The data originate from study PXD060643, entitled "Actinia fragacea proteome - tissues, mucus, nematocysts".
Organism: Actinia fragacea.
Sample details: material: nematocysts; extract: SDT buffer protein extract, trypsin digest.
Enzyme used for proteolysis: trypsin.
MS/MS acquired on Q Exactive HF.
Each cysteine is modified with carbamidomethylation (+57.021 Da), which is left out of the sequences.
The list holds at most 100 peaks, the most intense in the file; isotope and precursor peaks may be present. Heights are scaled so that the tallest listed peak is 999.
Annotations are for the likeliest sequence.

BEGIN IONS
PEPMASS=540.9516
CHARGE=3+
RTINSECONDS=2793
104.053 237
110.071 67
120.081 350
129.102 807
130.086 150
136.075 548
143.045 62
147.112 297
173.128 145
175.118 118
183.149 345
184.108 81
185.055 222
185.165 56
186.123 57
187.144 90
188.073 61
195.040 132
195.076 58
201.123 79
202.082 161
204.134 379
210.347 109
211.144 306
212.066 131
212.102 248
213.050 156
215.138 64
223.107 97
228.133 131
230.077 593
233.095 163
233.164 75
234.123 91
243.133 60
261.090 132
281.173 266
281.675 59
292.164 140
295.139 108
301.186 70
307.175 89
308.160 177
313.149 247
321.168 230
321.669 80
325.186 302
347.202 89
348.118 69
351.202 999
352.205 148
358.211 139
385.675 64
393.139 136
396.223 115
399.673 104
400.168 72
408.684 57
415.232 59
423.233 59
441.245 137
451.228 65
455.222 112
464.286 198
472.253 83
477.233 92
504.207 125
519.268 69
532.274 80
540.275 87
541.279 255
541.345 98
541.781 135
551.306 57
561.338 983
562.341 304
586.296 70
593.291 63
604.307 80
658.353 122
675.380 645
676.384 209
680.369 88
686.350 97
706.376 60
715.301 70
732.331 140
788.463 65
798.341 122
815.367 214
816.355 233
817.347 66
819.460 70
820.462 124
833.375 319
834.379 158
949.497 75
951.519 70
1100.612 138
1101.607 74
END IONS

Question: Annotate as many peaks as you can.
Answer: 147.112 = y1 +K, 204.134 = y2 +G, 351.202 = y3 +F, 464.286 = y4 +I, 561.338 = y5 +P, 281.173 = y5++, 675.380 = y6 +N, 788.463 = y7 +L, 1100.612 = y10 +PNT, 230.077 = b2 +DN, 393.139 = b3 +Y, 732.331 = b6 +KPN, 833.375 = b7 +T, 129.102 = y1-H2O, 130.086 = y1-NH3, 186.123 = y2-H2O, 658.353 = y6-NH3, 212.066 = b2-H2O, 213.050 = b2-NH3, 504.207 = b4-NH3, 715.301 = b6-NH3, 815.367 = b7-H2O, 816.355 = b7-NH3, 202.082 = a2, 183.149 = int PI-CO, 184.108 = int PN-CO, 187.144 = int TL-CO, 211.144 = int PI, 212.102 = int PN, 215.138 = int TL, 228.133 = int LN, 292.164 = int YK, 295.139 = int PNT-H2O, 313.149 = int PNT, 325.186 = int LNP, 358.211 = int PIF, 415.232 = int PIFG, 441.245 = int KPNT, 472.253 = int NPIF, 540.275 = int PNTLN, 120.081 = imm(F), 136.075 = imm(Y), 281.675 = y5++ isotope, 352.205 = y3 isotope, 562.341 = y5 isotope, 676.384 = y6 isotope, 834.379 = b7 isotope, 1101.607 = y10 isotope

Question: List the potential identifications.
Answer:
- DNYKPNTLNPIFGK | near certain, 99%